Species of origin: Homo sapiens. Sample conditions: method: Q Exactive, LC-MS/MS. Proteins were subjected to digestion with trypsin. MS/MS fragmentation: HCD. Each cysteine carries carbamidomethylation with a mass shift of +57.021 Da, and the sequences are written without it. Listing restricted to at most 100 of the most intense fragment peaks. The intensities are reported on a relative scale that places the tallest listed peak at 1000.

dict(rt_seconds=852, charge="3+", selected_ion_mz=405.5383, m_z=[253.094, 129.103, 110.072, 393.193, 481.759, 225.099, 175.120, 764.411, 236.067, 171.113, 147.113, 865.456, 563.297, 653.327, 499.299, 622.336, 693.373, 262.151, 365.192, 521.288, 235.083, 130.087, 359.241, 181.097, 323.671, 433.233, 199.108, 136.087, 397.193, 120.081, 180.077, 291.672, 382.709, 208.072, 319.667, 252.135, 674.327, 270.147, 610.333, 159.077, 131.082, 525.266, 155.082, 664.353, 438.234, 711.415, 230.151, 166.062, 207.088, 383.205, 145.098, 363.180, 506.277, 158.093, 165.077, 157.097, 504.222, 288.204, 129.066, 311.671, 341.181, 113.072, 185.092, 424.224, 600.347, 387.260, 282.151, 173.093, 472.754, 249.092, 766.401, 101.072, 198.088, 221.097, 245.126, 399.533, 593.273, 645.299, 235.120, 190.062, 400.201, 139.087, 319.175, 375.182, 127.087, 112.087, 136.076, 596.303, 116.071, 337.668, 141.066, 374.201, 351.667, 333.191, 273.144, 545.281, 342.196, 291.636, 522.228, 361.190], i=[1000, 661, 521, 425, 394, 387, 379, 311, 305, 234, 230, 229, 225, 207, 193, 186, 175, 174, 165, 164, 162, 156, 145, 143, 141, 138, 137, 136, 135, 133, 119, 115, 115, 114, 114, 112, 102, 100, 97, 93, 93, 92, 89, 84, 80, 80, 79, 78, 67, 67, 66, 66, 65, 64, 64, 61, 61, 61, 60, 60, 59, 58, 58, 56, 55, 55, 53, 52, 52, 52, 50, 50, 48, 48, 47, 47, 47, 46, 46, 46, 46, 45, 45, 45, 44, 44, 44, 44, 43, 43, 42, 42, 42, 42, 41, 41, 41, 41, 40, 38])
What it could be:
- DHPTAATKMSR (secure, 99%)
Theoretical neutral mass: 1213.5874 Da; Error: +4.7 ppm; Intensity explained: 52%; Backbone bonds with an ion: 9 of 10; Protein's organism: Homo sapiens; Residues the ladder does not order: D1-H2
Assigned peaks:
- y1 +R, 175.120
- y2 +S, 262.151
- y3 +M, 393.193
- y4 +K, 521.288
- y5 +T, 622.336
- y5++, 311.671
- y6 +A, 693.373
- y7 +A, 764.411
- y7++, 382.709
- y8 +T, 865.456
- y8++, 433.233
- y9++ +P, 481.759
- b2 +DH, 253.094
- b5 +PTA, 522.228
- b6 +A, 593.273
- y1-NH3, 158.093
- y2-NH3, 245.126
- y3-H2O, 375.182
- y8-H2O++, 424.224
- y9-H2O++, 472.754
- b2-H2O, 235.083
- b5-H2O, 504.222
- a2, 225.099
- p-H2O+++, 399.533
- internal TA-CO, 145.098
- internal TA-H2O, 155.082
- internal PT-CO, 171.113
- internal TA, 173.093
- internal PT-H2O, 181.097
- internal PT, 199.108
- internal TK, 230.151
- internal HP, 235.120
- internal PTA-H2O, 252.135
- internal PTA, 270.147
- internal PTAA, 341.181
- internal TKM, 361.190
- imm(H), 110.072
- imm(R-NH3), 112.087